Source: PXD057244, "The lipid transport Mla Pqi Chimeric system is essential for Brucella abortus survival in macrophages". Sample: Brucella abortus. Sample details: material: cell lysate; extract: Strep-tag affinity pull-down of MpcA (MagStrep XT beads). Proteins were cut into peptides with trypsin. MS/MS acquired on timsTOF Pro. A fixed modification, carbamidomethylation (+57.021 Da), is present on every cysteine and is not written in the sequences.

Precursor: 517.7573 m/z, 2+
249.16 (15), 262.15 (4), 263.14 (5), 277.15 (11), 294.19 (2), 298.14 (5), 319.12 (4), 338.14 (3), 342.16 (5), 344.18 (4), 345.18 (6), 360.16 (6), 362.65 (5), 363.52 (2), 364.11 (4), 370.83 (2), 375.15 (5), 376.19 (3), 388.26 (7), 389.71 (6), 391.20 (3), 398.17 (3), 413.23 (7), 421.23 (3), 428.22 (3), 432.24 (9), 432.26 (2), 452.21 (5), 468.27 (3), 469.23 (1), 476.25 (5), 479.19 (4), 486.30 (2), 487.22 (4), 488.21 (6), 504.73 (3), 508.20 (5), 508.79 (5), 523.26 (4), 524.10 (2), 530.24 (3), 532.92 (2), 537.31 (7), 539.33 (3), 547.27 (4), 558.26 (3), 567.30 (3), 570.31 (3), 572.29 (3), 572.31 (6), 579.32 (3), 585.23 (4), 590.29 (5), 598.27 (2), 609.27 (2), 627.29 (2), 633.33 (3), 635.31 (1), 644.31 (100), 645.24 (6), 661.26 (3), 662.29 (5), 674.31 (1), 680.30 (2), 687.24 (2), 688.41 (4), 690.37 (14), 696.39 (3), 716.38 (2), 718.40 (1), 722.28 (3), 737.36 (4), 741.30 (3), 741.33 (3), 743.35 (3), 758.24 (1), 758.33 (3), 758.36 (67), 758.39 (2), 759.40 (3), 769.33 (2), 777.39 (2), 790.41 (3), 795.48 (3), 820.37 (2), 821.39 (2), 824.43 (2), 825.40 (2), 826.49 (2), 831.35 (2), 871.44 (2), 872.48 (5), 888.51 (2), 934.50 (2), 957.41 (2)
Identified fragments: y3 at 432.24, y4 at 547.27, y5 at 644.31, y6 at 758.36, y7 at 871.44, b2 at 277.15, b3 at 391.20, b6 at 674.31, y4-NH3 at 530.24, y5-NH3 at 627.29, y6-NH3 at 741.33, a2 at 249.16
Peptide: YINPDAWR
Estimated probability: 99%
Modified residues: none
Mass error: +1.9 ppm
Explained intensity: 43%
Bond coverage: 6 of 7
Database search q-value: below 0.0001
Protein: GTP pyrophosphokinase rsh (rsh, Q57E90)
Protein positions: 189-196
Residues whose order the peaks leave open: W7-R8